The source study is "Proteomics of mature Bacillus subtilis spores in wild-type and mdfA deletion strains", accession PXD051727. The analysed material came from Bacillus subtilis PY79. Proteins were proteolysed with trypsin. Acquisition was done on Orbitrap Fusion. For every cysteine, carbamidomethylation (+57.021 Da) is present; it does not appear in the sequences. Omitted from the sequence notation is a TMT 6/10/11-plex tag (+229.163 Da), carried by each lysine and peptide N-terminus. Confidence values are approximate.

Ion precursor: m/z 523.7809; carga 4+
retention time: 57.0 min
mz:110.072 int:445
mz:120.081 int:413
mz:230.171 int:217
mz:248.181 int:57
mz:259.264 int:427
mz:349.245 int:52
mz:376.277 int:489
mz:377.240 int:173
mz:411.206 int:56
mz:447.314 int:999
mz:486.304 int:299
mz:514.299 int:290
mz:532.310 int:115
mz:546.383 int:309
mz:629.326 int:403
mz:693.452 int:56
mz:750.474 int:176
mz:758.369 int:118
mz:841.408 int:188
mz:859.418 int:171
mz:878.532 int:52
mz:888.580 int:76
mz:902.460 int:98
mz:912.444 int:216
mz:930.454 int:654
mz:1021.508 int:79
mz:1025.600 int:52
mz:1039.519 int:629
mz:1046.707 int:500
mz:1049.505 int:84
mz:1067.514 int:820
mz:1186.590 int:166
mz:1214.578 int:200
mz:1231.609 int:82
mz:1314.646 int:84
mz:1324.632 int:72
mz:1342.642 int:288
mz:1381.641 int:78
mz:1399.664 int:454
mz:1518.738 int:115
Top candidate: FHN[+0.9840]ETAHFQGFVAK - high
Mods: deamidation on N3
Monoisotopic mass: 2091.0944 Da
Precursor mass error: +0.1 ppm
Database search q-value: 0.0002
Protein: Putative monooxygenase YcnE (ycnE, P94425)
Residues: 64-77
Organism: Bacillus subtilis
Neutral mass: 2091.094 Da
Fragment assignments:
mz:110.072 int:445 "immonium H"
mz:120.081 int:413 "immonium F"
mz:230.171 int:217 "cleaved tag"
mz:248.181 int:57 "unknown"
mz:259.264 int:427 "unknown"
mz:349.245 int:52 "a1"
mz:376.277 int:489 "y1"
mz:377.240 int:173 "b1"
mz:411.206 int:56 "unknown"
mz:447.314 int:999 "y2"
mz:486.304 int:299 "a2"
mz:514.299 int:290 "b2"
mz:532.310 int:115 "unknown"
mz:546.383 int:309 "y3"
mz:629.326 int:403 "b3"
mz:693.452 int:56 "y4"
mz:750.474 int:176 "y5"
mz:758.369 int:118 "b4"
mz:841.408 int:188 "b5-H2O"
mz:859.418 int:171 "b5"
mz:878.532 int:52 "y6"
mz:888.580 int:76 "unknown"
mz:902.460 int:98 "a6"
mz:912.444 int:216 "b6-H2O"
mz:930.454 int:654 "b6"
mz:1021.508 int:79 "unknown"
mz:1025.600 int:52 "y7"
mz:1039.519 int:629 "a7"
mz:1046.707 int:500 "unknown"
mz:1049.505 int:84 "b7-H2O"
mz:1067.514 int:820 "b7"
mz:1186.590 int:166 "a8"
mz:1214.578 int:200 "b8"
mz:1231.609 int:82 "unknown"
mz:1314.646 int:84 "a9"
mz:1324.632 int:72 "b9-H2O"
mz:1342.642 int:288 "b9"
mz:1381.641 int:78 "b10-H2O"
mz:1399.664 int:454 "b10"
mz:1518.738 int:115 "unknown"